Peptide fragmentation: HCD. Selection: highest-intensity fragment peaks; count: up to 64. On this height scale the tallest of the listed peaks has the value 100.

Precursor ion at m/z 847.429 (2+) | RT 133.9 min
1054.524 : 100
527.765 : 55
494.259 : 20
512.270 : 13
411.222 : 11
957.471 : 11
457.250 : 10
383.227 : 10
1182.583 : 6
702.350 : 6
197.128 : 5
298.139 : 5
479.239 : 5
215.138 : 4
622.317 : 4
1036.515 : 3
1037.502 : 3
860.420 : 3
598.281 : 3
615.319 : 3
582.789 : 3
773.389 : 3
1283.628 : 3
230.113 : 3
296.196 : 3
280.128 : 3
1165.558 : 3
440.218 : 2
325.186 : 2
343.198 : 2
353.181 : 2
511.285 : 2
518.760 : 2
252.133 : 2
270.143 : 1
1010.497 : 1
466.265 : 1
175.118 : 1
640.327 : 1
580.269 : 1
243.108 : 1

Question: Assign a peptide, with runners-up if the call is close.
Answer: [Gln->pyro-Glu]-QSVLTQPPSASGTPGQR
Match probability: 99%

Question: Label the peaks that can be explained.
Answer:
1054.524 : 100 y11
527.765 : 55 y11^2
494.259 : 20 b5-H2O
512.270 : 13 b5
411.222 : 11 b4
957.471 : 11 y10
457.250 : 10 y4
383.227 : 10 a4
1182.583 : 6 y12
702.350 : 6 y7
197.128 : 5 int. LT-H2O
298.139 : 5 b3
479.239 : 5 y10^2
215.138 : 4 int. LT
622.317 : 4 b6-H2O
1036.515 : 3 y11-H2O
1037.502 : 3 y11-NH3
860.420 : 3 y9
598.281 : 3 unassigned
615.319 : 3 y6
582.789 : 3 y12-H2O^2
773.389 : 3 y8
1283.628 : 3 y13
230.113 : 3 int. TQ
296.196 : 3 unassigned
280.128 : 3 b3-H2O
1165.558 : 3 y12-NH3
440.218 : 2 unassigned
325.186 : 2 int. LTQ-H2O
343.198 : 2 int. LTQ
353.181 : 2 int. PPSA
511.285 : 2 unassigned
518.760 : 2 y11-H2O^2
252.133 : 2 unassigned
270.143 : 1 a3
1010.497 : 1 unassigned
466.265 : 1 unassigned
175.118 : 1 y1
640.327 : 1 b6
580.269 : 1 unassigned
243.108 : 1 unassigned

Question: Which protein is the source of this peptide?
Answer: Immunoglobulin lambda variable 1-44 (IGLV1-44, P01699), residues 20 to 36 (other genes whose proteins hold it: 1).

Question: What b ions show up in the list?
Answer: b3, b4, b5 and b6.

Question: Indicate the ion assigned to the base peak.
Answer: m/z 1054.524 is due to y11, that is, the last 11 residues (PPSASGTPGQR), charge 1+.

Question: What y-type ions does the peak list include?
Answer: y1, y4, y6, y7, y8, y9, y10, y11, y12 and y13.